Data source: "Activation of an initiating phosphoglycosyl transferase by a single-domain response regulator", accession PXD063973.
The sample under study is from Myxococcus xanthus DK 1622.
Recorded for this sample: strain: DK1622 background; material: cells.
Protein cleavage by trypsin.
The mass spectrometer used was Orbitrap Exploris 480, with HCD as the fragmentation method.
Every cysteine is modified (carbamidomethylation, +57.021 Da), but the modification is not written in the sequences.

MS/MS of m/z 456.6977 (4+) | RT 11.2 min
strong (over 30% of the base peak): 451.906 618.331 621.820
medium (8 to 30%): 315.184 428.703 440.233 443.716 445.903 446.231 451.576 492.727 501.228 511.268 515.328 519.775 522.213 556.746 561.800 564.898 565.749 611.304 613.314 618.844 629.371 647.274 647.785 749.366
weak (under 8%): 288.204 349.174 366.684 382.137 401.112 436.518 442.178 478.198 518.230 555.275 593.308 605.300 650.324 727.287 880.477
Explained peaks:
382.137 internal EDH
443.716 y7^2
501.228 y8^2
556.746 y9-18^2
565.749 y9^2
618.331 y5
647.274 y10^2
727.287 y11^2
749.366 y6
Candidate: IQECYEDHMAEKDR
Reliability: secure, 99%
Other contenders: n/a
Theoretical neutral mass: 1822.7614 Da | Taxon: Myxococcus xanthus | Order not shown by the fragments: I1-E3, A10-R14